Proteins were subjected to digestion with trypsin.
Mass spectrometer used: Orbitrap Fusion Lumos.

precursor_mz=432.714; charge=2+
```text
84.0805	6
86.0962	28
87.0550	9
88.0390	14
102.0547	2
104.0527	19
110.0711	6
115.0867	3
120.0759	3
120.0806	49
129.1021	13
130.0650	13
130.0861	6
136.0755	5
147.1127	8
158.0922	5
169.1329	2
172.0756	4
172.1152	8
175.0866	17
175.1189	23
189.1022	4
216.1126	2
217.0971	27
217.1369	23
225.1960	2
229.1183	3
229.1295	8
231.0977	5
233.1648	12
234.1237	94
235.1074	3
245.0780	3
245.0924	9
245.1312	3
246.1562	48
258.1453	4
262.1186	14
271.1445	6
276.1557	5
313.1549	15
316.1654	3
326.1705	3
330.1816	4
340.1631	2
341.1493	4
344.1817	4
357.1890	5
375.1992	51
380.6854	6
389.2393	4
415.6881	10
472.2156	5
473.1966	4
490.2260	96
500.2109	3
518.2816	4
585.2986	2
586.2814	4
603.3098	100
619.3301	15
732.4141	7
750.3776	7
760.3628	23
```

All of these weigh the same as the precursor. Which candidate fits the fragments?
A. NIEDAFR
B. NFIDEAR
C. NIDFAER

B = NFIDEAR. Looking at matched b and y ions, we get 2 for A, 7 for B and 4 for C.

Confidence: 99%
Fragment ions:
y5: 603.3098
b4: 490.2260
a2: 234.1237
b3: 375.1992
imm F: 120.0806
y2: 246.1562
imm L/I: 86.0962
y1: 175.1189
imm D: 88.0390
b2: 262.1186
a1: 87.0550
b2-NH3: 245.0924
y2-NH3: 229.1295
y6: 750.3776
y1-NH3: 158.0922
b3-H2O: 357.1890
b4-H2O: 472.2156
y5-NH3: 586.2814
int ID: 229.1183
int DE: 245.0780
y5-H2O: 585.2986
imm E: 102.0547